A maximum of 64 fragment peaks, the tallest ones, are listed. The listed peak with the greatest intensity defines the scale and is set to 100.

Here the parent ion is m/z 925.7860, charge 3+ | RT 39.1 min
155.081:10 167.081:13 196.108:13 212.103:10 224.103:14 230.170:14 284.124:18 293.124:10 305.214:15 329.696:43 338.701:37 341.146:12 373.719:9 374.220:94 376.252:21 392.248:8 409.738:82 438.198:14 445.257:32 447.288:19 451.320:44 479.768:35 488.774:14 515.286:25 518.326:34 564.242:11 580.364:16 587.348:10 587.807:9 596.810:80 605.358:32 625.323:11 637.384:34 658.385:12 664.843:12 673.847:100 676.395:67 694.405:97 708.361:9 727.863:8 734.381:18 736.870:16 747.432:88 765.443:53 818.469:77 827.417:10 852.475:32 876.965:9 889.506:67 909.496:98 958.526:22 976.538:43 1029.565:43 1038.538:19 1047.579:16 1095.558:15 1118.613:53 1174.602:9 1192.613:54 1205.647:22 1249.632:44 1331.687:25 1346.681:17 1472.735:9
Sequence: (tmtpro)-AAASAAAASAASGS(ph)PGPGEGSAGGEK(tmtpro) 0.98
PTMs: a TMTpro tag on the N-terminus, phosphorylation on S14 and a TMTpro tag on K26
Calculated mass: 2774.3369 Da
Precursor mass error: -0.3 ppm
Share of listed intensity explained: 82%
Bond coverage: 24 of 25
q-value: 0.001
Protein match: Transcription intermediary factor 1-beta (TRIM28, Q13263)
Location: 6-31
Measured neutral mass: 2774.336 Da
Peak annotations:
* 451.320 = y1
* 580.364 = y2
* 637.384 = y3
* 694.405 = y4
* 765.443 = y5
* 852.475 = y6
* 909.496 = y7
* 1038.538 = y8
* 1095.558 = y9
* 1192.613 = y10
* 596.810 = y10^2+
* 1249.632 = y11
* 625.323 = y11^2+
* 1346.681 = y12
* 673.847 = y12^2+
* 376.252 = b1
* 447.288 = b2
* 518.326 = b3
* 605.358 = b4
* 676.395 = b5
* 747.432 = b6
* 818.469 = b7
* 889.506 = b8
* 976.538 = b9
* 1047.579 = b10
* 1118.613 = b11
* 1205.647 = b12
* 338.701 = y4-18^2+
* 374.220 = y5-18^2+
* 1174.602 = y10-18
* 587.807 = y10-18^2+
* 664.843 = y12-18^2+
* 708.361 = y13-98^2+
* 1472.735 = y14-98
* 736.870 = y14-98^2+
* 587.348 = b4-18
* 658.385 = b5-18
* 958.526 = b9-18
* 1029.565 = b10-18
* 1331.687 = b14-98
* 155.081 = internal PG
* 212.103 = internal GPG
* 284.124 = internal PGE
* 341.146 = internal GPGE
* 438.198 = internal PGPGE
* 305.214 = cleaved tag

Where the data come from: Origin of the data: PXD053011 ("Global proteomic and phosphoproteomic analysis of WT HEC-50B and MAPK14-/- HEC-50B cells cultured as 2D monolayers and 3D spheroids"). The sample was sourced from Homo sapiens. Experimental condition: strain: HEC-50B; material: cells; time: 12 days culture; extract: phosphopeptides (Fe-NTA enrichment); mixed conditions: wild type and MAPK14 knockout, 2D monolayer and 3D spheroid; fraction: 4. The protease here was trypsin. The spectra come from Orbitrap Exploris 480, and fragmentation was by HCD.